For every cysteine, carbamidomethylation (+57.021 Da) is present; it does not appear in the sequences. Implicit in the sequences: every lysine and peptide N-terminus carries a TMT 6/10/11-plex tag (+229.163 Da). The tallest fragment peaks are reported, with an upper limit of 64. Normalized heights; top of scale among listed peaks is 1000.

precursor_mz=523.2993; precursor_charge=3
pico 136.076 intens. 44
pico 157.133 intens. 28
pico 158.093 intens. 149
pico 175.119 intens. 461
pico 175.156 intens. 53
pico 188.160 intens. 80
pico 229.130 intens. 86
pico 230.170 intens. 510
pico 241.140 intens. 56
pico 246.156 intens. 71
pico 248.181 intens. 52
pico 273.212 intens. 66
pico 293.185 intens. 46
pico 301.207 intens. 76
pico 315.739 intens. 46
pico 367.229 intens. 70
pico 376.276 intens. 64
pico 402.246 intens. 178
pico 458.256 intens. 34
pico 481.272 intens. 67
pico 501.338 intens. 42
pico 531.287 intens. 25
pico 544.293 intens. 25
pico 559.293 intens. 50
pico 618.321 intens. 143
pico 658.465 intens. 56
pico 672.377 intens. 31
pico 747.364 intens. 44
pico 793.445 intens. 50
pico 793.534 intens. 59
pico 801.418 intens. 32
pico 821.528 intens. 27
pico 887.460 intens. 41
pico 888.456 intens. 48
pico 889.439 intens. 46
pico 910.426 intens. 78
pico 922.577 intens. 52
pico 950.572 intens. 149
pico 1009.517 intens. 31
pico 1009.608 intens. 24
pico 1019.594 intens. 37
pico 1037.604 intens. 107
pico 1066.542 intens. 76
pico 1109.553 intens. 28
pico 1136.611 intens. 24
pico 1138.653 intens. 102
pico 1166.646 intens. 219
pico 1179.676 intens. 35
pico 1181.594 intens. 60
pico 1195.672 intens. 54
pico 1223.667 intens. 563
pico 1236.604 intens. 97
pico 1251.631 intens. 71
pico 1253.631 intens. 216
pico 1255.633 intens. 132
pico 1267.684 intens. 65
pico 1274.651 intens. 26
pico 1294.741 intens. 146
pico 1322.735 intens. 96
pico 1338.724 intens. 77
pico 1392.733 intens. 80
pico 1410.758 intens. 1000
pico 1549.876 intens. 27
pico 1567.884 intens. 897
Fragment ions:
175.119 → y(1) +R
246.156 → y(2) +A
402.246 → y(4) +GV
531.287 → y(5) +E
618.321 → y(6) +S
747.364 → y(7) +E
910.426 → y(8) +Y
1267.684 → y(9) +K
301.207 → b(1) +A
658.465 → b(2) +K
821.528 → b(3) +Y
950.572 → b(4) +E
1037.604 → b(5) +S
1166.646 → b(6) +E
1223.667 → b(7) +G
1322.735 → b(8) +V
158.093 → y(1)-NH3
229.130 → y(2)-NH3
1019.594 → b(5)-H2O
273.212 → a(1)
793.534 → a(3)
922.577 → a(4)
1009.608 → a(5)
1138.653 → a(6)
1195.672 → a(7)
1294.741 → a(8)
1567.884 → parent
136.076 → Imm-Y
230.170 → whole tag
Call: AKYESEGVAR (confidence 99%)
Modified residues: only the fixed ones; Monoisotopic mass: 1566.8772 Da; Precursor mass error: -0.7 ppm; Intensity explained: 61%; Cleavages seen: 9 of 9; Measured neutral mass: 1566.876 Da

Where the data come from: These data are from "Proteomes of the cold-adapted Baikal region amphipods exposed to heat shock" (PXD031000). Sample conditions: organism: Eulimnogammarus verrucosus; material: whole body; mixed conditions: heat shock (24.6 °C, 24 h), control 6 °C before and after exposition, pooled reference. The enzyme used for digestion was trypsin. MS instrument: Q Exactive. Fragments with a clear isotope pattern were recalculated as singly charged ions.